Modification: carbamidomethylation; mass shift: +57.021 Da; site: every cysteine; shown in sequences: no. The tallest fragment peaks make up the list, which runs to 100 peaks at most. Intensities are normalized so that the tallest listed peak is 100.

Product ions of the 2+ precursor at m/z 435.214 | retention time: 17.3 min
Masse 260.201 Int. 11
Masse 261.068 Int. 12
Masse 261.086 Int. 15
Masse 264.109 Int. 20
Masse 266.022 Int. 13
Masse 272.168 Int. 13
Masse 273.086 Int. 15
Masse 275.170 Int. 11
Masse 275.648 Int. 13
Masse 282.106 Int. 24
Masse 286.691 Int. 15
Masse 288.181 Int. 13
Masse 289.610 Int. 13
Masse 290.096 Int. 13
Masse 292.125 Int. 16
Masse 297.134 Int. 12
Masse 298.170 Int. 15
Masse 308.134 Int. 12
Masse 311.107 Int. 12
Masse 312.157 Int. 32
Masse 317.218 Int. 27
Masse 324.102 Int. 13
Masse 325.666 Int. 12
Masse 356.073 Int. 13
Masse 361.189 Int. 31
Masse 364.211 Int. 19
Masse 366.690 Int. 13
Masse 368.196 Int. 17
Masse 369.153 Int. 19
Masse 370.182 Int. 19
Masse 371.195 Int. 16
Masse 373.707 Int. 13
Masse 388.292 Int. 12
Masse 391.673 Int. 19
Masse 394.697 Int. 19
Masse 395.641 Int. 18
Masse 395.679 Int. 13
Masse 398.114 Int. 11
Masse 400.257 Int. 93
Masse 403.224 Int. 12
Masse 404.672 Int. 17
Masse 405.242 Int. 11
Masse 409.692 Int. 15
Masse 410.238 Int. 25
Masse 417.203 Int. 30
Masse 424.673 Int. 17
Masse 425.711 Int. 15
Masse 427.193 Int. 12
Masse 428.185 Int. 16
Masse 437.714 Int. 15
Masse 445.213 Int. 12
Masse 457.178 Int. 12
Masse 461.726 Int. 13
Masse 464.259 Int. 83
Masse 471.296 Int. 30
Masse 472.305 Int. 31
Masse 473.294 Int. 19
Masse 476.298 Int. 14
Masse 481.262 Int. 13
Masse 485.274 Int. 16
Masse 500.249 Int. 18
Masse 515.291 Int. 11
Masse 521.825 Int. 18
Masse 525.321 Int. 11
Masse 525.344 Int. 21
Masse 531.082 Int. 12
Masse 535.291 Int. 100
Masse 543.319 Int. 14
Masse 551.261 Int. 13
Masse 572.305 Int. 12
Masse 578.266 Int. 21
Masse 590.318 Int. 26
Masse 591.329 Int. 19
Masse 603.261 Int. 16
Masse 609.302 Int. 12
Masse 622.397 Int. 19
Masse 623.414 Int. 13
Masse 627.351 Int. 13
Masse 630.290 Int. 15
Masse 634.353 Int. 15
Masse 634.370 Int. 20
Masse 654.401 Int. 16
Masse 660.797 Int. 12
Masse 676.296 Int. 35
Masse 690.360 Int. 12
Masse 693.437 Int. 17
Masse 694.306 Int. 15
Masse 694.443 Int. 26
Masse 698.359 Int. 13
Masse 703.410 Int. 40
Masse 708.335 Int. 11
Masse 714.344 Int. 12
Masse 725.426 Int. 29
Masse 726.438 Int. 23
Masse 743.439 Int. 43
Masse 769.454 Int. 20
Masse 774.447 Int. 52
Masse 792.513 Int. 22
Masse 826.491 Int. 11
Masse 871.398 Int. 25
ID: GNYAM(ox)GIK
Estimated confidence: high
Not ruled out: none close
Chemical formula: C37H60N10O12S | Matched intensity: 18% | Protein match: Large ribosomal subunit protein uL5 (rplE, Q57CS0) | Taxon: Brucella abortus
Fragment matches: 260.201 y2; 317.218 y3; 400.257 y4-CH4SO; 464.259 y4; 471.296 y5-CH4SO; 535.291 y5; 698.359 y6

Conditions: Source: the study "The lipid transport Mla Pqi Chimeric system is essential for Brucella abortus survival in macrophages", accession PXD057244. Derived from Brucella abortus. Sample conditions: material: cell lysate; extract: Strep-tag affinity pull-down of MpcA (MagStrep XT beads). The protease here was trypsin. Recorded on timsTOF Pro.